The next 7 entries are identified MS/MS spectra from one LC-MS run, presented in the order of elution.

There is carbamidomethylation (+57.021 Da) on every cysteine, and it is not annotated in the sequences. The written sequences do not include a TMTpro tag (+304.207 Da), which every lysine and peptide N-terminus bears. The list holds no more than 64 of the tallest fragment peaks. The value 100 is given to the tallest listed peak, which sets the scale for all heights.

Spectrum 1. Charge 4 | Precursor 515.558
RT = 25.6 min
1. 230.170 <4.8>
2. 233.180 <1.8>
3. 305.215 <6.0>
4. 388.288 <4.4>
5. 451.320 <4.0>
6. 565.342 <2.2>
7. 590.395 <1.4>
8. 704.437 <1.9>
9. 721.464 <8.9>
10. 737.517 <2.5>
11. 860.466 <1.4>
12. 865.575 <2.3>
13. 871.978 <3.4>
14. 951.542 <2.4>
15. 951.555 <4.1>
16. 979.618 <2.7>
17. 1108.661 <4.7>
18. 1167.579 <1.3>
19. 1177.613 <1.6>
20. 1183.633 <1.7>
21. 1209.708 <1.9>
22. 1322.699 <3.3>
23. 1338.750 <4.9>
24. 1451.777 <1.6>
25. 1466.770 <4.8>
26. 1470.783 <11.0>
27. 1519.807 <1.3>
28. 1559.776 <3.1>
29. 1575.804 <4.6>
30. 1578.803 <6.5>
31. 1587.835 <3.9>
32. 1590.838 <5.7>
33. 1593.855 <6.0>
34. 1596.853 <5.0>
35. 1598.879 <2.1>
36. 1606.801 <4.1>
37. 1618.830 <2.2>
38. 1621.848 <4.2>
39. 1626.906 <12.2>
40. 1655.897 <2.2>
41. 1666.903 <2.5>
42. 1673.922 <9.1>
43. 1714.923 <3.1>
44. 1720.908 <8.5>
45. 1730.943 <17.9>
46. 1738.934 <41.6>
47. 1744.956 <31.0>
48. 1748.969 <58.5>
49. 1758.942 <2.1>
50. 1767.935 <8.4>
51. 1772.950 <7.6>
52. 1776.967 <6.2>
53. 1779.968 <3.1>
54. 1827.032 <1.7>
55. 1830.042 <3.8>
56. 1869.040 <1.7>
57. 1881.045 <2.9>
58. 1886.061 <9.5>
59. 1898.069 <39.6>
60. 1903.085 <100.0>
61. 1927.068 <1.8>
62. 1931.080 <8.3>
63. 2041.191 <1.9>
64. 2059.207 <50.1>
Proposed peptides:
* KQNETENRK 90%
Modified residues: only the fixed ones; Calculated mass: 2058.2003 Da; Explained intensity: 17%; Backbone bonds with an ion: 7 of 8; Protein's organism: Rattus norvegicus
Identified fragments:
- y1, 451.320
- y3, 721.464
- y5, 951.555
- y8, 1322.699
- b1, 737.517
- b2, 865.575
- b3, 979.618
- b4, 1108.661
- b5, 1209.708
- b6, 1338.750
- y2-NH3, 590.395
- y3-NH3, 704.437
- y7-NH3, 1177.613
- precursor, 2059.207
- intact tag, 305.215

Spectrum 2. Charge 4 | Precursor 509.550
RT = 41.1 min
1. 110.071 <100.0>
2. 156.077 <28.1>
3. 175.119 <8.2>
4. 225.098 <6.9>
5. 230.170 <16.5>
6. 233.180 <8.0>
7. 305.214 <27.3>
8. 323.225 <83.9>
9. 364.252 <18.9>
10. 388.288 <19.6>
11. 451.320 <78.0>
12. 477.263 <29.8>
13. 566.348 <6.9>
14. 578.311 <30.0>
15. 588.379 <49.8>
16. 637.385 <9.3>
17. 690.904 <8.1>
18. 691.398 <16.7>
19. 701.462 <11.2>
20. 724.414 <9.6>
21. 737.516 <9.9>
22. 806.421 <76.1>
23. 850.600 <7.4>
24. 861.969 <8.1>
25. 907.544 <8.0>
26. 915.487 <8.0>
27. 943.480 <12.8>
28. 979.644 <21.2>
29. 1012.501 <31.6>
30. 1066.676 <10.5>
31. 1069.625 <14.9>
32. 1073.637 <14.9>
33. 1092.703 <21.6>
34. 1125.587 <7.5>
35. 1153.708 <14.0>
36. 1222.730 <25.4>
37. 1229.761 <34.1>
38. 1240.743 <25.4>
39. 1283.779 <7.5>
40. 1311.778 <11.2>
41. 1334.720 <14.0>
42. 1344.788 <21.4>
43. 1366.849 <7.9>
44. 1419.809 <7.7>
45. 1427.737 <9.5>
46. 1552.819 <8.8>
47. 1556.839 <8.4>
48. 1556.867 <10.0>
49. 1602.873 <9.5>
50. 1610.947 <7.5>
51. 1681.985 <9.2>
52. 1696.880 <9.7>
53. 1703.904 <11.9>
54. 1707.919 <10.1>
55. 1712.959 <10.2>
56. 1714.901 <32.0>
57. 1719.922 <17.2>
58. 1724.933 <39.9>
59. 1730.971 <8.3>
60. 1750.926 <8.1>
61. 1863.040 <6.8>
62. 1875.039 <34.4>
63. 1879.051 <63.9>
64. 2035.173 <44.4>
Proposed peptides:
* KLESSSASEGK 99%
Modified residues: only the fixed ones; Calculated mass: 2034.1779 Da; Explained intensity: 24%; Backbone bonds with an ion: 9 of 10; Protein's organism: Rattus norvegicus
Identified fragments:
- y1, 451.320
- y3, 637.385
- y4, 724.414
- b1, 737.516
- b2, 850.600
- b3, 979.644
- b4, 1066.676
- b5, 1153.708
- b6, 1240.743
- b7, 1311.778
- b6-H2O, 1222.730
- b8-H2O++, 690.904
- b8-NH3++, 691.398
- a7, 1283.779
- precursor, 2035.173
- intact tag, 305.214

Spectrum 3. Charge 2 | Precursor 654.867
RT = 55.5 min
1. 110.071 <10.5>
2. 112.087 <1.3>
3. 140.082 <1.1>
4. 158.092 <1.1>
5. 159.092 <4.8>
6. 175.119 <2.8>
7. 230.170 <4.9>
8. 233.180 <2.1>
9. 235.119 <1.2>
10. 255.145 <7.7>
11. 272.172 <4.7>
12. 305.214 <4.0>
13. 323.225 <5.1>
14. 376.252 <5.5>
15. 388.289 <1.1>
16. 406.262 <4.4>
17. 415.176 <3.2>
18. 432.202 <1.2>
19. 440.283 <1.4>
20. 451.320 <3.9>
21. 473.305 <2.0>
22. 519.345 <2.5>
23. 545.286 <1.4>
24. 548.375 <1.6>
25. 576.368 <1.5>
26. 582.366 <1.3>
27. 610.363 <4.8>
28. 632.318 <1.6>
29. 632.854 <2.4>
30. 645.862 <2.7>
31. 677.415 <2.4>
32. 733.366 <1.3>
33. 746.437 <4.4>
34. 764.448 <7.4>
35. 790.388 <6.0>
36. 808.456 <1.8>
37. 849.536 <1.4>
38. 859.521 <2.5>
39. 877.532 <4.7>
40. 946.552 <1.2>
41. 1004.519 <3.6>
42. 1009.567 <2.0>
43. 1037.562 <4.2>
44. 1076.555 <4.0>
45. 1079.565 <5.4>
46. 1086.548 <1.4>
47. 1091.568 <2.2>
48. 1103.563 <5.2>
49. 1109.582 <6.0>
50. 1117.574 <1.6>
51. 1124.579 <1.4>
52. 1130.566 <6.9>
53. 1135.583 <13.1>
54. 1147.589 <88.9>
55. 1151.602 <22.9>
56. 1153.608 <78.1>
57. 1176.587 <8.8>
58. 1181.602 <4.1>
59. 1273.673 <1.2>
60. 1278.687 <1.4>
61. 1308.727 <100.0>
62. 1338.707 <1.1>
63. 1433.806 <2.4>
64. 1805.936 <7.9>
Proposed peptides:
* TLGTSLCPR 90%
Modified residues: only the fixed ones; Calculated mass: 1307.7192 Da; Explained intensity: 36%; Backbone bonds with an ion: 8 of 8
Identified fragments:
- y1, 175.119
- y2, 272.172
- y3, 432.202
- y4, 545.286
- y5, 632.318
- y6, 733.366
- y7, 790.388
- b1, 406.262
- b2, 519.345
- b3, 576.368
- b4, 677.415
- b5, 764.448
- b6, 877.532
- b7, 1037.562
- y1-NH3, 158.092
- y2-NH3, 255.145
- y3-NH3, 415.176
- b5-H2O, 746.437
- b6-H2O, 859.521
- a3, 548.375
- a6, 849.536
- a7, 1009.567
- precursor-H2O++, 645.862
- precursor, 1308.727
- Imm-R-NH3, 112.087
- intact tag, 305.214

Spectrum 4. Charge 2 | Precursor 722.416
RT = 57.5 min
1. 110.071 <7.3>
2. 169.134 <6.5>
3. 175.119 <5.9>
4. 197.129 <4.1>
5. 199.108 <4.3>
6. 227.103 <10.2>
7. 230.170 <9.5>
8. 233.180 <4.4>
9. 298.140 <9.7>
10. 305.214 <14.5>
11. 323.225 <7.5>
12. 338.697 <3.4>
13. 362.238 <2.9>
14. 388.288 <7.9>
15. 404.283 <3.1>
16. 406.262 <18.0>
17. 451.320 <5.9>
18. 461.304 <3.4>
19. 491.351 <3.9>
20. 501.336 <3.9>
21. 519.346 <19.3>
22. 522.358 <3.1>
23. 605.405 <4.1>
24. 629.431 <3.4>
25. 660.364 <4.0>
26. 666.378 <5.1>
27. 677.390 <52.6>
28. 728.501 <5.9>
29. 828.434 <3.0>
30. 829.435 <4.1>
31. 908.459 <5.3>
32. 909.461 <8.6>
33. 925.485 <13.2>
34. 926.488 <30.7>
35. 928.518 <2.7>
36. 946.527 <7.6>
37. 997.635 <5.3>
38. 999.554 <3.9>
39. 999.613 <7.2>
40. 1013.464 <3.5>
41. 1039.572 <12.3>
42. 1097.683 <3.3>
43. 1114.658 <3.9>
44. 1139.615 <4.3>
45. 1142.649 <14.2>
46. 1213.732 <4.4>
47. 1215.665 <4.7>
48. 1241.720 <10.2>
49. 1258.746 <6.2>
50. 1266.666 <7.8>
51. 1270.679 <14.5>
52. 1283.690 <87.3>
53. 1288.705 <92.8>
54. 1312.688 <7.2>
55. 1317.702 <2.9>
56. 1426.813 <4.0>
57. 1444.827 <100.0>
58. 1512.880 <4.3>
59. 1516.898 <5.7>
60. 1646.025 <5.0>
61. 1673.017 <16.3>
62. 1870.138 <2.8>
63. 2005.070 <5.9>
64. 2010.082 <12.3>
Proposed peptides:
* TLPPLNGGQSR 90%
Modified residues: only the fixed ones; Calculated mass: 1442.8166 Da; Explained intensity: 11%; Backbone bonds with an ion: 4 of 10; Protein's organism: Rattus norvegicus
Identified fragments:
- y1, 175.119
- y8, 828.434
- y9, 925.485
- b1, 406.262
- b2, 519.346
- y9-NH3, 908.459
- b2-H2O, 501.336
- a2, 491.351
- intact tag, 305.214

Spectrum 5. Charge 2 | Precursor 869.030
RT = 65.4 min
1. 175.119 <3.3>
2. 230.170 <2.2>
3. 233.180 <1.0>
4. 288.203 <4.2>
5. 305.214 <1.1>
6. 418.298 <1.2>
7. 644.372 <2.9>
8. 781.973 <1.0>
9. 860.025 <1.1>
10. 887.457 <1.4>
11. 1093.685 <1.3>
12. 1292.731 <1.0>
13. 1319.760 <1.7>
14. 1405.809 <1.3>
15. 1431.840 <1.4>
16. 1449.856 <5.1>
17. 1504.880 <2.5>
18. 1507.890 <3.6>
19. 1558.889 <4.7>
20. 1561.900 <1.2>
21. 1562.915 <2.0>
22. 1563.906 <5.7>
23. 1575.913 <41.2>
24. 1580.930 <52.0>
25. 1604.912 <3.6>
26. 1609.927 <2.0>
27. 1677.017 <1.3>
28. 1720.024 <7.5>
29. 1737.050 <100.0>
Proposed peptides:
* LKNELNELR 90%
Modified residues: only the fixed ones; Calculated mass: 1736.0442 Da; Explained intensity: 49%; Backbone bonds with an ion: 5 of 8; Protein's organism: Rattus norvegicus
Identified fragments:
- y1, 175.119
- y2, 288.203
- y5, 644.372
- y7, 887.457
- y8, 1319.760
- b1, 418.298
- b4, 1093.685
- b7, 1449.856
- b8++, 781.973
- b7-H2O, 1431.840
- precursor-H2O++, 860.025
- precursor, 1737.050
- intact tag, 305.214

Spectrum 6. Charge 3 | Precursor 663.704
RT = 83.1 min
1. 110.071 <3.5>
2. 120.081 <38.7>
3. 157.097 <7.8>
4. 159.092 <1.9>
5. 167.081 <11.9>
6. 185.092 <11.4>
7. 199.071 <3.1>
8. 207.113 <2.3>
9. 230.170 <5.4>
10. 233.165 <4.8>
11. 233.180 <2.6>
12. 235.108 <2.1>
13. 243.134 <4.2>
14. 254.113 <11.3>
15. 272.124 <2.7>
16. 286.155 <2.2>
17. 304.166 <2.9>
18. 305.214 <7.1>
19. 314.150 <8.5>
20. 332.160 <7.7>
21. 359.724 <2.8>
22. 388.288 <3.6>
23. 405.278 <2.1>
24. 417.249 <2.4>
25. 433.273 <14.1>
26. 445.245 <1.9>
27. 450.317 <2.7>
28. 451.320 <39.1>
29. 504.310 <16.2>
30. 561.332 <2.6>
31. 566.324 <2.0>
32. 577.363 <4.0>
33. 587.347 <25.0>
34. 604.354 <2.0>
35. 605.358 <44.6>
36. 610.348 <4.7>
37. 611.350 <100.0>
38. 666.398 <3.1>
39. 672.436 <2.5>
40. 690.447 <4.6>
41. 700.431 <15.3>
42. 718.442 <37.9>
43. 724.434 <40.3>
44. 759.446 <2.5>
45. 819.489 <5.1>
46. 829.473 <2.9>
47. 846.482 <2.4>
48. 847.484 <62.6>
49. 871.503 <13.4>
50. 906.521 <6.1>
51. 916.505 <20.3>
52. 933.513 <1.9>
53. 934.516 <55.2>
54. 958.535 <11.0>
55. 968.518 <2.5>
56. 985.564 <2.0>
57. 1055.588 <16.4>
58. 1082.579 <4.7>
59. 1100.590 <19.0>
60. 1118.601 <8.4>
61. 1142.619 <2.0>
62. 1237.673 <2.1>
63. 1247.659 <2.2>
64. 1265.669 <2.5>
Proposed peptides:
* QATLESPSFLCK 99%
Modified residues: only the fixed ones; Calculated mass: 1988.0898 Da; Explained intensity: 91%; Backbone bonds with an ion: 11 of 11; Protein's organism: Rattus norvegicus
Identified fragments:
- y1, 451.320
- y2, 611.350
- y3, 724.434
- y4, 871.503
- y5, 958.535
- y6, 1055.588
- y7, 1142.619
- b1, 433.273
- b2, 504.310
- b3, 605.358
- b4, 718.442
- b5, 847.484
- b6, 934.516
- b8, 1118.601
- b9, 1265.669
- b3-H2O, 587.347
- b4-H2O, 700.431
- b5-H2O, 829.473
- b6-H2O, 916.505
- b8-H2O, 1100.590
- b9-H2O, 1247.659
- a1, 405.278
- a3, 577.363
- a4, 690.447
- a5, 819.489
- a6, 906.521
- a9, 1237.673
- internal SP-CO, 157.097
- internal SP-H2O, 167.081
- internal SP, 185.092
- internal SF-CO, 207.113
- internal SF, 235.108
- internal LE, 243.134
- internal SPS-H2O, 254.113
- internal SPS, 272.124
- internal PSF-H2O, 314.150
- internal PSF, 332.160
- internal PSFL, 445.245
- Imm-F, 120.081
- intact tag, 305.214

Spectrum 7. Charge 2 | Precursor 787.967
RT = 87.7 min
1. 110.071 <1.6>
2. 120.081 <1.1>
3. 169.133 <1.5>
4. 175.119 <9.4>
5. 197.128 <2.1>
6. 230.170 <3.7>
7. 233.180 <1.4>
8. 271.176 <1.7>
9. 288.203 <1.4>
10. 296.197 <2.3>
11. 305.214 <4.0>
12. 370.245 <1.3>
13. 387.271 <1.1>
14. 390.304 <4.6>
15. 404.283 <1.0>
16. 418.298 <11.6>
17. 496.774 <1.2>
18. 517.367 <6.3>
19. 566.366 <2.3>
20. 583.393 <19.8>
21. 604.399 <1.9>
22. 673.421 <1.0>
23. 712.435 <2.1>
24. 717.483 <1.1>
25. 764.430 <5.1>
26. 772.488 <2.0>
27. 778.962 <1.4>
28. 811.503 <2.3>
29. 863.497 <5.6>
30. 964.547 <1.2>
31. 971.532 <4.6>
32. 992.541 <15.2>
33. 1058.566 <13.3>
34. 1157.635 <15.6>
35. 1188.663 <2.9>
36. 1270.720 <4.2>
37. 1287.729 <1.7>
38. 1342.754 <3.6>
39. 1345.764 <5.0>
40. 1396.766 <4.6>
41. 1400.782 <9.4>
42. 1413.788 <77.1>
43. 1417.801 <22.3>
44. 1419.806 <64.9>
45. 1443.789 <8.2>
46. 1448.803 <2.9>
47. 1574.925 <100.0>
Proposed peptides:
* LVSCVEPVVLR 99%
Modified residues: only the fixed ones; Calculated mass: 1573.9186 Da; Explained intensity: 52%; Backbone bonds with an ion: 9 of 10; Protein's organism: Rattus norvegicus
Identified fragments:
- y1, 175.119
- y2, 288.203
- y3, 387.271
- y5, 583.393
- y6, 712.435
- y7, 811.503
- y8, 971.532
- y9, 1058.566
- y10, 1157.635
- b1, 418.298
- b2, 517.367
- b3, 604.399
- b4, 764.430
- b5, 863.497
- b6, 992.541
- b8, 1188.663
- b9, 1287.729
- y2-NH3, 271.176
- y3-NH3, 370.245
- y5-NH3, 566.366
- a1, 390.304
- a6, 964.547
- precursor-H2O++, 778.962
- precursor, 1574.925
- internal PVV, 296.197
- intact tag, 305.214

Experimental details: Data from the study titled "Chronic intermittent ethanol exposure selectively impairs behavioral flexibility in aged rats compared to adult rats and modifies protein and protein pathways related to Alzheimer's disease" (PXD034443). Taxonomy: Rattus norvegicus. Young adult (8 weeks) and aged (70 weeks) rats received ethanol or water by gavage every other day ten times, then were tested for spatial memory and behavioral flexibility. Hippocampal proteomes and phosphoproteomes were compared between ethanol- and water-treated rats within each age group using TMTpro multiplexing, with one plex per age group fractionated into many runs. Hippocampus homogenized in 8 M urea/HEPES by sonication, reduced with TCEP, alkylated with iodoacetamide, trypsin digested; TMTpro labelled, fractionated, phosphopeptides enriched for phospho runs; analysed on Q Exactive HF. Experimental condition: material: hippocampus; time: young adult (8 weeks old at start); tmt mix: ethanol gavage and water gavage rats; fraction: 8. Protease for the digest: trypsin. Data acquired on Q Exactive HF.